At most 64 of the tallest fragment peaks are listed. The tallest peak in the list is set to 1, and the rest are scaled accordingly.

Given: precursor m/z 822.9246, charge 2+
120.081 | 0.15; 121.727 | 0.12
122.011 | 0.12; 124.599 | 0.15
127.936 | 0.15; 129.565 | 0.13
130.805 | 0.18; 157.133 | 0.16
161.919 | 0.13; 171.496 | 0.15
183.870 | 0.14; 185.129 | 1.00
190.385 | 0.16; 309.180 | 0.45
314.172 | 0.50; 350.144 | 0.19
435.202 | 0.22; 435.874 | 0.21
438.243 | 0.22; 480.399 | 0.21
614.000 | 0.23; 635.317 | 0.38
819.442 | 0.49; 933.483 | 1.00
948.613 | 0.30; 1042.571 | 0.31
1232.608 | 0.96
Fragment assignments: {"y3 +MER": 435.20, "y5 +TV": 635.32, "y7 +AI": 819.44, "y8 +N": 933.48, "y11 +GNQ": 1232.61, "b2 +LA": 185.13, "b3 +E": 314.17, "a2": 157.13}
Possible identities:
1. LAEVGNQNAITVMER | 0.99
Modified residues: none | Chemical formula: C68H117N21O24S | Calculated monoisotopic mass: 1643.8301 Da | Mass error: +2.8 ppm | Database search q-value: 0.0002 | Protein: Uncharacterized protein (THSYN_07190, A0A2K8U5C5) | Residues: 66-80 | Order taken from the database: L1-A2, G5-Q7, A9-I10, T11-V12, M13-R15

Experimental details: Origin (species): Candidatus Thiodictyon syntrophicum str. Cad16. Experimental condition: strain: Cad16T; genome: GCA_002813775.1; material: cells from in situ dialysis bag culture; medium: autotrophic Pfennig's medium II; setting: Lake Cadagno chemocline, in situ. Digestion of the proteins employed trypsin. Peptides were fragmented with HCD and the spectra were recorded on Q Exactive.